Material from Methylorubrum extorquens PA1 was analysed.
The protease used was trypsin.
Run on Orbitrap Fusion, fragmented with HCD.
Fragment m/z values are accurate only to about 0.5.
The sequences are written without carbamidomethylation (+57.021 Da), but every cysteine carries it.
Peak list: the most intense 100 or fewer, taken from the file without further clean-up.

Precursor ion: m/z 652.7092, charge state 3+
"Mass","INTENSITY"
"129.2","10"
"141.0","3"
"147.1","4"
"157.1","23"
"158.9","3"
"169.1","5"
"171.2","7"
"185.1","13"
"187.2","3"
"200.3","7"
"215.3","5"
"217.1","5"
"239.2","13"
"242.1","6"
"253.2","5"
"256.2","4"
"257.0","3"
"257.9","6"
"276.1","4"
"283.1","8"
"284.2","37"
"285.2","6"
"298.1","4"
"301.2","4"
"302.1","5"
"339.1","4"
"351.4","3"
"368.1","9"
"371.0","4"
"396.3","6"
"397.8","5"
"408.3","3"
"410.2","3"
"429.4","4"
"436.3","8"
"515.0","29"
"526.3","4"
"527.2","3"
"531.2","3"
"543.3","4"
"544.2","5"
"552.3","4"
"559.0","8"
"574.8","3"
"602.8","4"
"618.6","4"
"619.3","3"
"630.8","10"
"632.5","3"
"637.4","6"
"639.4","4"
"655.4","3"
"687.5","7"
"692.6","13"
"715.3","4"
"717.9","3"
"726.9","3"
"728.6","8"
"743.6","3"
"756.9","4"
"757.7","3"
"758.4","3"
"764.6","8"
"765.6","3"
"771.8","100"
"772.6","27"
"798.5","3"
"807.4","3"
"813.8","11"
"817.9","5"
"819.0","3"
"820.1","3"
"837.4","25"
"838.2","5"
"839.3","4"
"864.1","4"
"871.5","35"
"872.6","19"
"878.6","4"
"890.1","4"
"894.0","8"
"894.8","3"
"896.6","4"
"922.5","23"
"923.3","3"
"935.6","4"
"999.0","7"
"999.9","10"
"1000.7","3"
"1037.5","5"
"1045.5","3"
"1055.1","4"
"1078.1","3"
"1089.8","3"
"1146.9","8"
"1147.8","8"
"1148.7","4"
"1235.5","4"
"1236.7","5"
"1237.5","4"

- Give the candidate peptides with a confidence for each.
  - IGIMPANIFKPGSVGIVSR (99%)

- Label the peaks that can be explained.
  171.2 b2; 284.2 b3; 436.3 y9^2+; 515.0 y15^3+; 630.8 y12^2+ or y6; 771.8 y15^2+; 837.4 y16^2+; 871.5 y9; 872.6 y9 13C; 922.5 y18^2+; 999.9 y10; 1000.7 y10 13C; 1146.9 y11

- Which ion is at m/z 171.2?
  The ion at m/z 171.2 is b2, corresponding to the first 2 residues (IG), charge 1+.

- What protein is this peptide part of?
  Succinate--CoA ligase [ADP-forming] subunit alpha (sucD, A0AAX3WME1), residues 135 to 153.

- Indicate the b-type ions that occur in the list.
  b2 and b3.